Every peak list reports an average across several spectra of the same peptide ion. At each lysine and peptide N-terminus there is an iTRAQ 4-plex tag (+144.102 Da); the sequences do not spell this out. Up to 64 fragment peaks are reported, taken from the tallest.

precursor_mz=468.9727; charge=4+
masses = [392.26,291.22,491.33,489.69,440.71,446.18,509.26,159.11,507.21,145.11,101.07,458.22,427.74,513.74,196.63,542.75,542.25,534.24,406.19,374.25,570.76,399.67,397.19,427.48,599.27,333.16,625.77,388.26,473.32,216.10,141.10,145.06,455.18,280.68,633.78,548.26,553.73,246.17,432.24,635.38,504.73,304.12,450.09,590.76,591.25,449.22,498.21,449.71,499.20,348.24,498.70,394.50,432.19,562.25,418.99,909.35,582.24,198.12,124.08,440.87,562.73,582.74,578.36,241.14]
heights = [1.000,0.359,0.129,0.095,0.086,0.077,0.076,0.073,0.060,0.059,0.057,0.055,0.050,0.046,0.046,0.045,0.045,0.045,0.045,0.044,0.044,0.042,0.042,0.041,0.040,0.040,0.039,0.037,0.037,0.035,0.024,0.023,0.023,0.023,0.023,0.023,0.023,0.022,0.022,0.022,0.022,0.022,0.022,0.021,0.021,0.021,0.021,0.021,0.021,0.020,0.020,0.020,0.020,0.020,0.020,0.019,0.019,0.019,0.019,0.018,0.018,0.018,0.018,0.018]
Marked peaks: y1 at 291.22 | y2 at 392.26 | y2++ at 196.63 | y3 at 491.33 | y3++ at 246.17 | y4 at 578.36 | y5 at 635.38 | b4++ at 304.12 | b7 at 909.35 | b7++ at 455.18 | b8++ at 498.70 | b9++ at 562.73 | b10++ at 591.25 | y2-H2O at 374.25 | y3-H2O at 473.32 | y4-H2O++ at 280.68 | b4-H3PO4 at 509.26 | b7-H3PO4++ at 406.19 | b7-H2O++ at 446.18 | b8-H3PO4++ at 449.71 | b8-H2O++ at 489.69 | b9-H3PO4++ at 513.74 | b9-H2O++ at 553.73 | b10-H3PO4++ at 542.25 | b10-H2O++ at 582.24 | b10-NH3++ at 582.74 | b11-H3PO4++ at 570.76 | b12-H3PO4++ at 599.27 | int. GS at 145.06 | int. SQ at 216.10 | imm(Q) at 101.07 | tag ion at 145.11 | b8++ iso1 at 499.20 | b10-H3PO4++ iso1 at 542.75
Match: ASS(+79.97)HSSQSQGGGSVTK
Estimated probability: 35%
Other candidates: AS(+79.97)SHSSQSQGGGSVTK 35%; ASSHS(+79.97)SQSQGGGSVTK 20%; ASSHSS(+79.97)QSQGGGSVTK 10%
From protein: Prelamin-A/C (Lmna, P48678)
Protein's organism: Mus musculus

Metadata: Material from Mus musculus was analysed. Fragmentation technique: HCD.